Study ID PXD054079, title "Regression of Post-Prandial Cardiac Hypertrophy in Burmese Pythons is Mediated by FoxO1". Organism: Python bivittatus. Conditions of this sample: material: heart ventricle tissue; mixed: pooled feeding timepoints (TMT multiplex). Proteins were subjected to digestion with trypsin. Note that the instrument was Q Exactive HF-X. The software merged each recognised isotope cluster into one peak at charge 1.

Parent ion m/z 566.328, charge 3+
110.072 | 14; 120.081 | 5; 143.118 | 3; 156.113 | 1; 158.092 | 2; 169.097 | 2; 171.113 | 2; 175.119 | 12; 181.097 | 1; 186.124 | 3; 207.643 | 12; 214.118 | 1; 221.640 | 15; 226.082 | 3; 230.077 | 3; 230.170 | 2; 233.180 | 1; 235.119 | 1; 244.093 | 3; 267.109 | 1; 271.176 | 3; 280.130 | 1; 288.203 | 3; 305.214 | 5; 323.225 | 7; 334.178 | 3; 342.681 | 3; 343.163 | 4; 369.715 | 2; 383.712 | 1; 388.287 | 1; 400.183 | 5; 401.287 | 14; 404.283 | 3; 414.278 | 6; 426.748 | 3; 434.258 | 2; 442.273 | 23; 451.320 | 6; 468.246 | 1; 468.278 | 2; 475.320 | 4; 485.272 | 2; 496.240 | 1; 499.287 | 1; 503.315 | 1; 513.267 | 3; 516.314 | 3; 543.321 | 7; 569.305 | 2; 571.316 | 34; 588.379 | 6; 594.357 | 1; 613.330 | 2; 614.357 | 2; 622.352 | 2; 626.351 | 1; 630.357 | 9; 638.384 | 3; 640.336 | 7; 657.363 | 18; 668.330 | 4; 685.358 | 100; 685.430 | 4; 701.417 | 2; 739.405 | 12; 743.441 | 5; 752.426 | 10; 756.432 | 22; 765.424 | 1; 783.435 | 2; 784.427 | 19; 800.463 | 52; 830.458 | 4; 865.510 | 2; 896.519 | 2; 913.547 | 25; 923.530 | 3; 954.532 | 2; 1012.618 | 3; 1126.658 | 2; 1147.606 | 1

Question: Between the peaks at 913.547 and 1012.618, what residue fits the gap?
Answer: The gap equals 99.071 and corresponds to valine (V), which has a residue mass of 99.068.

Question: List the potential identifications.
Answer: [TMTpro]-HENVIGINDILR
Estimated confidence: very strong

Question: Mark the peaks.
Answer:
685.358	b3
800.463	y7
571.316	b2
913.547	y8
442.273	b1
756.432	a4
784.427	b4
657.363	a3
221.640	b1++
110.072	imm(H)
401.287	y3
175.119	y1
630.357	y5
640.336	b9-NH3++
543.321	a2
414.278	a1
743.441	y6
305.214	cleaved tag
400.183	int(GIND)
343.163	int(ENV)
668.330	b3-NH3
186.124	int(NV-CO)
143.118	int(IG-CO)
1012.618	y9
230.077	int(ND)
516.314	y4
288.203	y2
271.176	y2-NH3
334.178	b3-H2O++
226.082	int(EN-H2O)
244.093	int(EN)
171.113	int(IG)
1126.658	y10
613.330	y5-NH3
783.435	y7-NH3
954.532	b6
158.092	y1-NH3
896.519	y8-NH3
499.287	y4-NH3
383.712	b4-H2O++
214.118	int(NV)